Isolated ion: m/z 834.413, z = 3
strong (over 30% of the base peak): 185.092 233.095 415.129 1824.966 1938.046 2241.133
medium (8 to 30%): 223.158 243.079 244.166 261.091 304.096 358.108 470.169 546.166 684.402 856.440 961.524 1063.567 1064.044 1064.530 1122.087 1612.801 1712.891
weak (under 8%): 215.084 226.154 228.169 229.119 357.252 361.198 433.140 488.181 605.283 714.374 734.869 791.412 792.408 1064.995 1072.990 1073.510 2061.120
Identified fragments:
226.154 → y2-H2O
229.119 → DI internal
233.095 → a2
243.079 → b2-H2O
244.166 → y2
261.091 → b2
304.096 → MDG internal
357.252 → y3
358.108 → b3-H2O
415.129 → b4-H2O
433.140 → b4
546.166 → b5-H2O
605.283 → DWRF internal
856.440 → y13^2
961.524 → y7
1063.567 → y17^2
1072.990 → b17^2
1612.801 → y12
1824.966 → y14
1938.046 → y15
2241.133 → y18
Proposed peptide: EMDGMIIVWGHRDWRFDIPK, probability 0.99
PTMs: none
Calculated monoisotopic mass: 2500.2144 Da
Share of listed intensity explained: 71%
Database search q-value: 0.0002
Protein match: Uncharacterized protein (NVIE_010650, A0A060HNZ6)
Species: Nitrososphaera viennensis
Measured neutral mass: 2500.217 Da
Order taken from the database: E1-M2, W9-D13, W14-D17, P19-K20

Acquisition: Organism: Nitrososphaera viennensis EN76. The sample: strain: EN76; material: cells; treatment: copper limitation (TETA chelator); time: 13 days; extract: TRIzol protein extract. The enzyme used for digestion was trypsin. The instrument used was Q Exactive Plus. Charge deconvolution was applied to those fragments whose charge was readable.